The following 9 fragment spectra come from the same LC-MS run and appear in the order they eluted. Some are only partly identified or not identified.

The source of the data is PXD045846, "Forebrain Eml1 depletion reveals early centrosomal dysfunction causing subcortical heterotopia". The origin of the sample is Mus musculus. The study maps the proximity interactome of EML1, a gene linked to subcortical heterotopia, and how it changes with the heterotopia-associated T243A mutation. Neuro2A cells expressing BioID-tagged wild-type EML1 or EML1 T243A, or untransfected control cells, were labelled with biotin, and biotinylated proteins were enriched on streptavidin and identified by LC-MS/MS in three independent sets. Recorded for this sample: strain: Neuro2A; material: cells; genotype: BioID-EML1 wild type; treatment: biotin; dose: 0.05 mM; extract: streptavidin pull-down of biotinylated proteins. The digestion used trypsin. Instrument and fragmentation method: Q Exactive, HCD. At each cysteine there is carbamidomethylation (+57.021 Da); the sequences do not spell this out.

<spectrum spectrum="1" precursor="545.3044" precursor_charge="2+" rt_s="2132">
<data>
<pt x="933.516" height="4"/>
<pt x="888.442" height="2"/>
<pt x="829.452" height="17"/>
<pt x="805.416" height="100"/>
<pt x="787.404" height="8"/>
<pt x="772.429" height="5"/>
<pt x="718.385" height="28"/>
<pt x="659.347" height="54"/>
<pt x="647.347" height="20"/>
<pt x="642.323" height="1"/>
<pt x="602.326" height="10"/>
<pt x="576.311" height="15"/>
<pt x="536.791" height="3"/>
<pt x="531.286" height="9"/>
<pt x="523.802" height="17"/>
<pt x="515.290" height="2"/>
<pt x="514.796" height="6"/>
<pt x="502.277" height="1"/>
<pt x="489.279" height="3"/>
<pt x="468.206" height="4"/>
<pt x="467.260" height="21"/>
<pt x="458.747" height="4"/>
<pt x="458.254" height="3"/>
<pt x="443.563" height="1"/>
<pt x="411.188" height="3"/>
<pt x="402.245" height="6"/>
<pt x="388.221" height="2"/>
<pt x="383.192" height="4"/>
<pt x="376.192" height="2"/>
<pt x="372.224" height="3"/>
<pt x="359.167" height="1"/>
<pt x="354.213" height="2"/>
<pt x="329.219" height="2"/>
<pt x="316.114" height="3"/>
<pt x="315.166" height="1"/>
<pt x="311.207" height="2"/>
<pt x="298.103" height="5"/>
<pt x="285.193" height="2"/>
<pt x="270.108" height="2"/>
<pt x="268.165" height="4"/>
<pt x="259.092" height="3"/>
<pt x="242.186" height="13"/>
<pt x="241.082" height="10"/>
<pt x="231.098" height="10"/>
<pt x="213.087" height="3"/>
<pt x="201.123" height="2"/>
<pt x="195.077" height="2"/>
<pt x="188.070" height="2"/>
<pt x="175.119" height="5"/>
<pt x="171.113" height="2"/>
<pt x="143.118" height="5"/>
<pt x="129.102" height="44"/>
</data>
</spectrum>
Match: [Carbamyl]-LKSAASLNSR 85%
Formula: C44H80N16O16; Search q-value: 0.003
Explained peaks:
129.102: a1
175.119: y1
201.123: internal SL
268.165: b2-17
285.193: b2
315.166: internal SLN
354.213: b3-18
359.167: y3-17
372.224: b3
376.192: y3
458.747: y9-17^2+
467.260: y9^2+
489.279: y4
536.791: prec-17^2+
576.311: y5
647.347: y6
718.385: y7
787.404: y8-18
805.416: y8
933.516: y9

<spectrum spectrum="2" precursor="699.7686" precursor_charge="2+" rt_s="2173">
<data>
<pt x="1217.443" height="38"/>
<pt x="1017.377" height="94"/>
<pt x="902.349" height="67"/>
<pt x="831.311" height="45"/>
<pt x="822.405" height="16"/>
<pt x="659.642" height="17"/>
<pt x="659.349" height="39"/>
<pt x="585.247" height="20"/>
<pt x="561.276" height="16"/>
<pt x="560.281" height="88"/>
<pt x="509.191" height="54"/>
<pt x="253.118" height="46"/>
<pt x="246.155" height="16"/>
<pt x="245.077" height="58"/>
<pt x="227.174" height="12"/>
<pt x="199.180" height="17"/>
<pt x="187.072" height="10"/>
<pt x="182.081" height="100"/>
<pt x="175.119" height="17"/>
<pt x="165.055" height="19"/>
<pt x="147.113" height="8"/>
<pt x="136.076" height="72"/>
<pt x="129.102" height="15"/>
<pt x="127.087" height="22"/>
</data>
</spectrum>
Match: NSM[Oxidation]HVDMADEAY 90%; NSMH[Oxidation]VDMADEAY 5%
Formula: C56H83N15O23S2; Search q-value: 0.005; Cleavage: one end was not made by the enzyme
Explained peaks (top candidate):
136.076: imm Y
182.081: y1
187.072: internal AD
245.077: internal DE
253.118: y2
509.191: b9^2+
585.247: b5
831.311: b7
902.349: b8
1017.377: b9
1217.443: b11

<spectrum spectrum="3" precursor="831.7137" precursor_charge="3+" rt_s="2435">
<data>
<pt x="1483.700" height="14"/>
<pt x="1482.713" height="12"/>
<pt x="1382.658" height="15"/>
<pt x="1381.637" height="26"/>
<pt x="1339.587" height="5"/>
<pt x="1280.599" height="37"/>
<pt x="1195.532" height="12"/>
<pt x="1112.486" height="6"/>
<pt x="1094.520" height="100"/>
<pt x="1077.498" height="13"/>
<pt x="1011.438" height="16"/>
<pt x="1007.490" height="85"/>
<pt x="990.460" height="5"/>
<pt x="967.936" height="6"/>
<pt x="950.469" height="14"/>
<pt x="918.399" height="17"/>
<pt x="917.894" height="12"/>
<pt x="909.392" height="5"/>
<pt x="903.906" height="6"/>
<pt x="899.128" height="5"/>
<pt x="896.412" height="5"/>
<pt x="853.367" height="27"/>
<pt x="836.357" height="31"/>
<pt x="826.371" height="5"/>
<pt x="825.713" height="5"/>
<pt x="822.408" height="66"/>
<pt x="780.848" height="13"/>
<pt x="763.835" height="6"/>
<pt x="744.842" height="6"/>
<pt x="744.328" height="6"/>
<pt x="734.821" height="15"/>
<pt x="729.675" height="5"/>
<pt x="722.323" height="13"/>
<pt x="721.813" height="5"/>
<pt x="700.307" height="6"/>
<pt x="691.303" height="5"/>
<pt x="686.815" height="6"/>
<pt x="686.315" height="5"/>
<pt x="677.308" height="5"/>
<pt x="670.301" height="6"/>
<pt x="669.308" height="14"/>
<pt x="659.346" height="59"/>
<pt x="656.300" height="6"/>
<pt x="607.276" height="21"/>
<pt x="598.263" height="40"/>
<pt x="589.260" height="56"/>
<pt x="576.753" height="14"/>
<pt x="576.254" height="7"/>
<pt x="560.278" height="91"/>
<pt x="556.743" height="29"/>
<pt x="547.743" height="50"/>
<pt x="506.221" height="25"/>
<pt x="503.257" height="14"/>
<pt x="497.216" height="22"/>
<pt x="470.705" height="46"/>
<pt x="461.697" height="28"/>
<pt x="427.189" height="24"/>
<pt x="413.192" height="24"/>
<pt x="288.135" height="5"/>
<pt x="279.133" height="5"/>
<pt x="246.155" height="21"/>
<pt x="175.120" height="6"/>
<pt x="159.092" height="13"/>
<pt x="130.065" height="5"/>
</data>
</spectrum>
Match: NNYRN[Ammonia-loss]AHSATTWSGQYVGGAEAR 25%; N[Ammonia-loss]NYRNAHSATTWSGQYVGGAEAR 25%; NN[Ammonia-loss]YRNAHSATTWSGQYVGGAEAR 25%
Explained peaks (top candidate):
159.092: imm W
175.120: y1
246.155: y2
288.135: internal TW
427.189: b7^2+
461.697: b8-18^2+
470.705: b8^2+
497.216: b9-18^2+
503.257: y5
506.221: b9^2+
547.743: b10-18^2+
556.743: b10^2+
560.278: y6
598.263: b11-18^2+
607.276: b11^2+
659.346: y7
691.303: b12-18^2+
700.307: b12^2+
734.821: b13-18^2+
822.408: y8
825.713: prec-18^3+
836.357: b15^2+
853.367: b7
909.392: b16-17^2+
917.894: b16^2+
918.399: b16^2+ iso1
950.469: y9
990.460: y10-17
1007.490: y10
1011.438: b9
1077.498: y11-17
1094.520: y11
1112.486: b10
1195.532: b11-18
1280.599: y12
1381.637: y13

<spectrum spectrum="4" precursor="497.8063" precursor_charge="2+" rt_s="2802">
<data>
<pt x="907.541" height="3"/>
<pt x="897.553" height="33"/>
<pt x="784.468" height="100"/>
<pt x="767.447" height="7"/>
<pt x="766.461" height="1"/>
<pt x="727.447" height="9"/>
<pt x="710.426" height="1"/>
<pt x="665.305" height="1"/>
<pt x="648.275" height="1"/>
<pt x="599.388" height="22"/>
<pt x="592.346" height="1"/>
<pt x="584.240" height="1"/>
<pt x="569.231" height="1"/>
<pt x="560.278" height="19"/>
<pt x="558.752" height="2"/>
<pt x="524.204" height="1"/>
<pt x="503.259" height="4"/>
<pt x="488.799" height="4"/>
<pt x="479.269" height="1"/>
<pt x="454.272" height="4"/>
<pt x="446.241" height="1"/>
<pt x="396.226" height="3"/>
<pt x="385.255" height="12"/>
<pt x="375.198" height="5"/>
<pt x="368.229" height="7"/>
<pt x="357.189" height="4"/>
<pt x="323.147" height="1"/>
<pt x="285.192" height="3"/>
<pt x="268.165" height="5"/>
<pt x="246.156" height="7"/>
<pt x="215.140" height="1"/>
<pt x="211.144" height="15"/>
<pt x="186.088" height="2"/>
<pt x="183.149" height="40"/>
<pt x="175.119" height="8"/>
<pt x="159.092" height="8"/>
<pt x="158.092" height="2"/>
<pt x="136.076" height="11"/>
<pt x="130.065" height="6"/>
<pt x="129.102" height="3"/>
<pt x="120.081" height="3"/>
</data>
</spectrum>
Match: PLGQTLPLR 99%
Formula: C45H79N13O12; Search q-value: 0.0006
Explained peaks:
158.092: y1-17
175.119: y1
183.149: a2
186.088: internal GQ
211.144: b2
215.140: internal TL
268.165: b3
368.229: y3-17
385.255: y3
396.226: b4
488.799: prec-18^2+
592.346: b6-18
599.388: y5
710.426: y6-17
727.447: y6
766.461: y7-18
767.447: y7-17
784.468: y7
897.553: y8

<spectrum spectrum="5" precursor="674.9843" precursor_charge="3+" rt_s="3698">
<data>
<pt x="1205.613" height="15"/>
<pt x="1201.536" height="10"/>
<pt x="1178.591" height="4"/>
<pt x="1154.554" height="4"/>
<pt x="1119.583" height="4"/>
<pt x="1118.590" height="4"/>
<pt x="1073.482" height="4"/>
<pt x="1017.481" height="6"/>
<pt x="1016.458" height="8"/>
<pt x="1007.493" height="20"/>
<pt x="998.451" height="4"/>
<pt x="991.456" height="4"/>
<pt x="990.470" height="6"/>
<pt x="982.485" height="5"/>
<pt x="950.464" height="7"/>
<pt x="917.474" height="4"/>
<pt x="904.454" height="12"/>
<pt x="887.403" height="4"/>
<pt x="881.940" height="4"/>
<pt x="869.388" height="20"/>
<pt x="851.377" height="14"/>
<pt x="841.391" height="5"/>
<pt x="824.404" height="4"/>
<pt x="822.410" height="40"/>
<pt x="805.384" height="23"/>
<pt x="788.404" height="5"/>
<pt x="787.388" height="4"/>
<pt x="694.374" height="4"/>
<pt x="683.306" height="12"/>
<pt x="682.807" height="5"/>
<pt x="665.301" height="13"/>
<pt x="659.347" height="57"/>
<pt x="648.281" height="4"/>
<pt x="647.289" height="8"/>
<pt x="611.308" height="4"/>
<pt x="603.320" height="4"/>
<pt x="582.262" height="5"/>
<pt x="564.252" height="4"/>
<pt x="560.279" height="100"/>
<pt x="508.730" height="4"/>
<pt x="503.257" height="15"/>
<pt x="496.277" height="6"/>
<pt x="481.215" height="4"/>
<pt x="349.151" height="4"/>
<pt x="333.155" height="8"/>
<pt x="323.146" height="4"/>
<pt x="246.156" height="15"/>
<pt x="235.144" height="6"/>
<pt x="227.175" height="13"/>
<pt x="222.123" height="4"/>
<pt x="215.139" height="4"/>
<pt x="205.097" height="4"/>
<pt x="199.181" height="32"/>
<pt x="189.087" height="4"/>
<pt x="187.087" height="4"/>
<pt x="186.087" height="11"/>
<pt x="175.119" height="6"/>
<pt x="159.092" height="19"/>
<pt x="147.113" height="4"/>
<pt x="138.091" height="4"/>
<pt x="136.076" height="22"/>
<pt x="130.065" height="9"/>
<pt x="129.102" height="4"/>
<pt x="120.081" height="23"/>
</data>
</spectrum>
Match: NAHSATTWFGQYVGGAEAR 75%
Explained peaks:
120.081: imm F
136.076: imm Y
159.092: imm W
175.119: y1
186.087: b2
205.097: internal FG
246.156: y2
323.146: b3
333.155: b7-18^2+
349.151: internal GQY
481.215: b5
503.257: y5
508.730: b9^2+
560.279: y6
564.252: b6-18
582.262: b6
659.347: y7
665.301: b7-18
682.807: b12^2+
683.306: b7
805.384: y8-17
822.410: y8
841.391: a8
851.377: b8-18
869.388: b8
950.464: y9
990.470: y10-17
998.451: b9-18
1007.493: y10
1016.458: b9
1073.482: b10
1154.554: y11
1201.536: b11

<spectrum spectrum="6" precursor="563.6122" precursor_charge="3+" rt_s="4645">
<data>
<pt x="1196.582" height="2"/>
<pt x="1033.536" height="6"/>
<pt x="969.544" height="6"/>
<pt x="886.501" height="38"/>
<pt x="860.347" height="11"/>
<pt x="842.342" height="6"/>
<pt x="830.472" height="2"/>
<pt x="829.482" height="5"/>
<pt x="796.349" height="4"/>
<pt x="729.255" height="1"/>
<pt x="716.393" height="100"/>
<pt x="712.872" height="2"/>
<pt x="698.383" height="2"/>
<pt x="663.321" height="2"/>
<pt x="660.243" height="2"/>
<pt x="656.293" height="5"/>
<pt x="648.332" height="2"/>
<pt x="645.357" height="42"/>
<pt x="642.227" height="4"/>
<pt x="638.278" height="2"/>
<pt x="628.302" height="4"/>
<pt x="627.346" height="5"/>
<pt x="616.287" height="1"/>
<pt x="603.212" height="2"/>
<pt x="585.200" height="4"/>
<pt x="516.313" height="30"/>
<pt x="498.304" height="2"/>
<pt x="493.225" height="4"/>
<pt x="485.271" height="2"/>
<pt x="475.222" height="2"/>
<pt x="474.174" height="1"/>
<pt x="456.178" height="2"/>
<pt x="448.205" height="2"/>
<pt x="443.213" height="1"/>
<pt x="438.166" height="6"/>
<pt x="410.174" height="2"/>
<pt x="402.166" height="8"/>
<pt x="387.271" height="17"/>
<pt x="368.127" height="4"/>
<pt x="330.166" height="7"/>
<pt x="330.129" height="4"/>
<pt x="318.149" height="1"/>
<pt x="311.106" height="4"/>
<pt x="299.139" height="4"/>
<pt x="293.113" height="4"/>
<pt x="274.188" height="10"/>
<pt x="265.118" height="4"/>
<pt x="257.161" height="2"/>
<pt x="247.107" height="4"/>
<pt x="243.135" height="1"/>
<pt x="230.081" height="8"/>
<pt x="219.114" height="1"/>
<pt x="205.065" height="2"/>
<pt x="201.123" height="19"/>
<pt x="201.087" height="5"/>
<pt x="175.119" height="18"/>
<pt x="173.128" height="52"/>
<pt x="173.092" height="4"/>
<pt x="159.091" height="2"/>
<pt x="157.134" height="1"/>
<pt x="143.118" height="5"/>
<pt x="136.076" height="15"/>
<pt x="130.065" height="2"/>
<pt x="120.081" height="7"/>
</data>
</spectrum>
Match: SLEYYM[Oxidation]GLAEELVR 99%
Formula: C75H117N17O25S; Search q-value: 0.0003; Cleavage: one end was not made by the enzyme
Explained peaks:
136.076: imm Y
173.092: internal AE-28
173.128: a2
175.119: y1
201.087: internal AE
201.123: b2
205.065: internal M[Oxidation]G
243.135: internal LE
257.161: y2-17
265.118: internal EY-28
274.188: y2
293.113: internal EY
311.106: internal YM[Oxidation]
318.149: internal M[Oxidation]GL
330.129: internal AEE
330.166: b3
368.127: internal YM[Oxidation]G
387.271: y3
438.166: internal EYY-18
443.213: internal LAEE
456.178: internal EYY
475.222: b4-18
493.225: b4
498.304: y4-18
516.313: y4
603.212: internal EYYM[Oxidation]
627.346: y5-18
628.302: a5
638.278: b5-18
645.357: y5
656.293: b5
698.383: y6-18
716.393: y6
796.349: b7-64
829.482: y7
842.342: b7-18
860.347: b7
886.501: y8
1033.536: y9

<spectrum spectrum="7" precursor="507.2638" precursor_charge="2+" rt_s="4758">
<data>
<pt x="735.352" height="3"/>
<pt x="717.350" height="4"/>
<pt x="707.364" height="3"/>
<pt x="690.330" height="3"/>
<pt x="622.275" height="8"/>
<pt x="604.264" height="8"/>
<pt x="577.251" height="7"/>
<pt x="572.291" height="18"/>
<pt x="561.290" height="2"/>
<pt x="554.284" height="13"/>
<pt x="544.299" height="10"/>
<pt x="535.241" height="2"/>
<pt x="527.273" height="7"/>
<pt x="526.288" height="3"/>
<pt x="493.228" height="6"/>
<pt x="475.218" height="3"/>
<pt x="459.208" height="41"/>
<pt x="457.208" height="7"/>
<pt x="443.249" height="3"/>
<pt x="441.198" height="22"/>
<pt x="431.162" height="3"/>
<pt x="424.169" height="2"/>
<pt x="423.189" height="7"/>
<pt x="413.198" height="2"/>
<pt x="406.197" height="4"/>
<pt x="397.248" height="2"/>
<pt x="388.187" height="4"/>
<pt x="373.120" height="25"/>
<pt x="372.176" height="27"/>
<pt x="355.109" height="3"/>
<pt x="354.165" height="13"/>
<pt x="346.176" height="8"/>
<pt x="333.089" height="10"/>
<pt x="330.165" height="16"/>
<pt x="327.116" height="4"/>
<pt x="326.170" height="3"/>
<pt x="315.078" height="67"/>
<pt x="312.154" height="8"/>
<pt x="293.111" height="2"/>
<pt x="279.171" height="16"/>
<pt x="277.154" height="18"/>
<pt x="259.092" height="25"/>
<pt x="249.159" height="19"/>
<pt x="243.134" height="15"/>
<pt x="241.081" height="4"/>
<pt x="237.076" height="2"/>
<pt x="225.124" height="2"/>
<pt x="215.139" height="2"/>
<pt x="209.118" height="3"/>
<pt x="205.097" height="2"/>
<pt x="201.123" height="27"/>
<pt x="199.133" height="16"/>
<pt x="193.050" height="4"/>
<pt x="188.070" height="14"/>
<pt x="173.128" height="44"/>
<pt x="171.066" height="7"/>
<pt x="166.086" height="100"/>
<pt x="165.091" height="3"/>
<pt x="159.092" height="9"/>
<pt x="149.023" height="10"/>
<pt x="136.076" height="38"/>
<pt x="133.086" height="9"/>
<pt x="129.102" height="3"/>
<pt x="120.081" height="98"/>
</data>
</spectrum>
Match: SLEEIYLF 99%
Formula: C49H72N8O15; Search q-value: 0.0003; Cleavage: one end was not made by the enzyme
Explained peaks:
120.081: imm F
136.076: imm Y
166.086: y1
173.128: a2
201.123: b2
215.139: internal LE-28
225.124: internal LE-18
241.081: internal EE-18
243.134: internal LE
249.159: internal IY-28
259.092: internal EE
277.154: internal IY
279.171: y2
312.154: b3-18
330.165: b3
354.165: internal LEE-18
372.176: internal LEE
388.187: internal EIY-18
406.197: internal EIY
441.198: b4-18
459.208: b4
535.241: internal EEIY
544.299: a5
554.284: b5-18
572.291: b5
707.364: a6
717.350: b6-18
735.352: b6

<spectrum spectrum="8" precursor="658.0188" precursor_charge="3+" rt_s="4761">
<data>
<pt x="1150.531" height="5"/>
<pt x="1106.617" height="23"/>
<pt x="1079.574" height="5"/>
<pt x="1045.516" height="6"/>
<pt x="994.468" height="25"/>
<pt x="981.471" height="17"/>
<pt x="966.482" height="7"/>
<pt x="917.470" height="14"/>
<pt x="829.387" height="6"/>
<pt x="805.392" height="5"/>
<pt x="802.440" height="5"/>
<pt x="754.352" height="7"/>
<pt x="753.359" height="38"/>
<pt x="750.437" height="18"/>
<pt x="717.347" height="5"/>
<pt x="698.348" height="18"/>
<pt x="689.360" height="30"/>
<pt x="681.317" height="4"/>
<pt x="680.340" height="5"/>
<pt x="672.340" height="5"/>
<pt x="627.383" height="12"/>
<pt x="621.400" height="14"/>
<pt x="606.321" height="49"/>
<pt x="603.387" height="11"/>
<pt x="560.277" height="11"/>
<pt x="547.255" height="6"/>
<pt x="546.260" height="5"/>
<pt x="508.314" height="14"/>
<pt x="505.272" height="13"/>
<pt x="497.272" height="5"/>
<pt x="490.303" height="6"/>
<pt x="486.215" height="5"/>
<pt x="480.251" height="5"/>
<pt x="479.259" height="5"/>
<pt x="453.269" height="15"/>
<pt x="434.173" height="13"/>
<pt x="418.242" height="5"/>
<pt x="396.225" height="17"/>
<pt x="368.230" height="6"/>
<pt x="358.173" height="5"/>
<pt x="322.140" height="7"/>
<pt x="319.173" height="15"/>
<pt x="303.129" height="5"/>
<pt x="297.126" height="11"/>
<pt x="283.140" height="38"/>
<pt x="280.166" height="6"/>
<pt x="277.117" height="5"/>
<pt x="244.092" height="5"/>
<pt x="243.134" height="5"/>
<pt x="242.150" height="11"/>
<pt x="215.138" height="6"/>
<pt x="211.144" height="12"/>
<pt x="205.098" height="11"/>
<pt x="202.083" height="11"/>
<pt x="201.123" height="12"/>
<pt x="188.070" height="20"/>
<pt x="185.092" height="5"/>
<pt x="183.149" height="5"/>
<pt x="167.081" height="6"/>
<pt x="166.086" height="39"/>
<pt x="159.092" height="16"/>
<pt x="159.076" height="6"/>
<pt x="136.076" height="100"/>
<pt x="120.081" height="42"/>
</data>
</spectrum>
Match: PSLPLLELQDIM[Oxidation]TSVSGR 99%
Formula: C85H146N22O29S; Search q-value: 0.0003; Cleavage: one end was not made by the enzyme
Explained peaks:
167.081: b2-18
185.092: b2
280.166: b3-18
319.173: y3
418.242: y4
453.269: internal PLLE
490.303: b5-18
505.272: y5
508.314: b5
546.260: y10-18^2+
603.387: b6-18
606.321: y6
621.400: b6
689.360: y7-64
750.437: b7
753.359: y7
802.440: y8-64
917.470: y9-64
981.471: y9
1106.617: b10

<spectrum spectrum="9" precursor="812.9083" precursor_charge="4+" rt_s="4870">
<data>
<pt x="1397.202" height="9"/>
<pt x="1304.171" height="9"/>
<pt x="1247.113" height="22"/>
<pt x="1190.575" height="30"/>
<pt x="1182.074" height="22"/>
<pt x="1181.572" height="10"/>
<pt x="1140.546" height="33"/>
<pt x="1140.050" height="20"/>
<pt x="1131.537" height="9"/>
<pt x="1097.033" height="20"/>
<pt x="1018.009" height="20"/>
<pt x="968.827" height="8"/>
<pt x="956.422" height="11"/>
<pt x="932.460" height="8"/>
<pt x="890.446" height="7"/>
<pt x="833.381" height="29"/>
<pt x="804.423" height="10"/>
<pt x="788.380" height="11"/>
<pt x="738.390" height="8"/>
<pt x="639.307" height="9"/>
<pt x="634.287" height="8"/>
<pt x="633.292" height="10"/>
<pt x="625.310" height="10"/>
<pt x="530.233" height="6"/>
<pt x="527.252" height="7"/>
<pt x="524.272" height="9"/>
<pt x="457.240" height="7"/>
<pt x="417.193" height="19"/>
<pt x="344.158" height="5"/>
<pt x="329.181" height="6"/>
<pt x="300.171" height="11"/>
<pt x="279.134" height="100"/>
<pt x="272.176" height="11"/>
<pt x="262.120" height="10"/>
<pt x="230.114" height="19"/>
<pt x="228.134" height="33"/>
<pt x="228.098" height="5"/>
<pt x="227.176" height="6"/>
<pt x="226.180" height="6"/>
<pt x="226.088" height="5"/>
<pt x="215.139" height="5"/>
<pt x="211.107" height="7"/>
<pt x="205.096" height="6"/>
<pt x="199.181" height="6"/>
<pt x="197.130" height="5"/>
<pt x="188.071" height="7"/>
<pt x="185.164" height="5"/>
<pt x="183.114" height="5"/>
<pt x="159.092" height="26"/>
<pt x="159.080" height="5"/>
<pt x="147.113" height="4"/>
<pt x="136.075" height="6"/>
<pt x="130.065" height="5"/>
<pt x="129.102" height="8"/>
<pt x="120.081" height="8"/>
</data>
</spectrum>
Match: INTQWLLTSGTTEANAWKSTLVGHDT[Formyl]FTK 20%; INTQWLLTSGTTEANAWKSTLVGHDTFT[Formyl]K 20%
Explained peaks (top candidate):
120.081: imm F
129.102: y1-18
147.113: y1
159.092: imm W
197.130: internal LT-18
199.181: internal LL-28
211.107: b2-17
215.139: internal LT
227.176: internal LL
228.134: b2
230.114: internal TQ
272.176: internal WL-28
300.171: internal WL
329.181: b3
344.158: internal NTQ
417.193: y7^2+
457.240: b4
524.272: y4
530.233: internal NTQW
625.310: b5-18
639.307: y5
738.390: b6-18
833.381: y7
1131.537: y21-17^2+
1140.050: y21^2+
1140.546: y21^2+ iso1
1181.572: y22-18^2+
1182.074: y22-17^2+
1190.575: y22^2+
1247.113: y23^2+